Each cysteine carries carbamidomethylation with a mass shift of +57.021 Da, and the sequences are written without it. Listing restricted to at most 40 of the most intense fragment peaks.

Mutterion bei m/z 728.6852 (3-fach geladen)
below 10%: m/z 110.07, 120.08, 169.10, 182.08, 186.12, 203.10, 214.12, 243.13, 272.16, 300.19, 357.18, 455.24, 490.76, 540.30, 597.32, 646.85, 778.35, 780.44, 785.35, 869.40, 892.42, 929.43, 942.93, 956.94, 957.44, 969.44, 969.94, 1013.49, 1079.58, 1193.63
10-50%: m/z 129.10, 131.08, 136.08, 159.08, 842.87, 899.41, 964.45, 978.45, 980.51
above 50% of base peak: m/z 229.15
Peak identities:
y2	229.15
y3	300.19
y15^2+	892.42
y16^2+	956.94
y17^2+	1013.49
b2	159.08
b3	272.16
b13^2+	785.35
b15^2+	869.40
b16^2+	942.93
b17^2+	978.45
b17-H2O^2+	969.44
b17-NH3^2+	969.94
a2	131.08
internal PA	169.10
internal LE	243.13
imm(H)	110.07
imm(F)	120.08
y16^2+ isotope	957.44
Candidate: SALEEEMERNKDHPAFAPL, 0.90
Modified residues: none; Elemental formula: C94H146N26O32S; Explained intensity: 63%; Cleavages seen: 7 of 18; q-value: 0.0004; Protein's organism: Homo sapiens; Observed mass: 2183.034 Da; Order not shown by the fragments: S1-A2, E5-H13, P14-A15, P18-L19

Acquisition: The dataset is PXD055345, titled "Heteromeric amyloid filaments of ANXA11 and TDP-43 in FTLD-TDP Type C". The sample material stems from Homo sapiens. Sample conditions: material: prefrontal cortex, sarkosyl-insoluble filament extract; clinical group: FTLD-TDP type C; extract: sarkosyl-insoluble, chymotrypsin digest; fraction: 3. Protease for the digest: chymotrypsin. Note that the data were acquired on Q Exactive Plus with HCD fragmentation.